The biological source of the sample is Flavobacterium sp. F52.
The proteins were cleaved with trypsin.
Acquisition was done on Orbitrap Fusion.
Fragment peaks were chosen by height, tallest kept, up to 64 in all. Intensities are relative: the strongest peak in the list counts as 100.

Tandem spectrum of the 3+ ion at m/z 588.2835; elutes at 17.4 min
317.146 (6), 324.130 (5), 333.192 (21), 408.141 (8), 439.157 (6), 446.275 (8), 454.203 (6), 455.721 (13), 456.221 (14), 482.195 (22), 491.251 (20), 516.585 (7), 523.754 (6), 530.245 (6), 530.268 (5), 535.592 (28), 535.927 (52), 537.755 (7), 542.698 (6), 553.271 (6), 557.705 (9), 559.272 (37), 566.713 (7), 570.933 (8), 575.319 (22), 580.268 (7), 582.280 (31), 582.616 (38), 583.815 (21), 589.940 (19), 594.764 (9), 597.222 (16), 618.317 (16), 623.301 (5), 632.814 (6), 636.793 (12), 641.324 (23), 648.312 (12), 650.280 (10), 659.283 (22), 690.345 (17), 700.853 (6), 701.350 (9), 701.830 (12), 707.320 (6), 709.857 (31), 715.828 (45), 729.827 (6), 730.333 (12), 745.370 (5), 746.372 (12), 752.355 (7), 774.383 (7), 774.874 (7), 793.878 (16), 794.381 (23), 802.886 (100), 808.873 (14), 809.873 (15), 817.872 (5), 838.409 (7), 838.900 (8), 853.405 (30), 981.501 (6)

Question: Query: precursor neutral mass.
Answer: 1761.829 Da, which is the difference m/z − 1.00728 multiplied by 3.

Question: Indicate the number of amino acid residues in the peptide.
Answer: Peptide length = 15 residues.

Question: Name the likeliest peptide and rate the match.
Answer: SAGEHN(deam)GKKYDEIWK
How sure: 99%

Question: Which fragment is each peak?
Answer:
324.13 → internal GEH
333.19 → y2
408.14 → internal YDE
439.16 → internal GEHN(deam)
446.28 → y3
454.20 → a5
455.72 → b9 2+
456.22 → b9 2+ 13C
482.20 → b5
491.25 → y7 2+
516.59 → y12 3+
535.59 → y13 3+
535.93 → y13 3+ 13C
559.27 → y14 3+
575.32 → y4
582.28 → precursor-H2O 3+
582.62 → precursor-NH3 3+
583.82 → y9 2+
594.76 → b11 2+
597.22 → b6
632.81 → y10-NH3 2+
641.32 → y10 2+
650.28 → b12-H2O 2+
659.28 → b12 2+
690.35 → y5
700.85 → y11-H2O 2+
701.35 → y11-NH3 2+
707.32 → b13-NH3 2+
709.86 → y11 2+
715.83 → b13 2+
774.38 → y12 2+
793.88 → y13-H2O 2+
794.38 → y13-NH3 2+
802.89 → y13 2+
808.87 → b14 2+
838.41 → y14 2+
853.41 → y6
981.50 → y7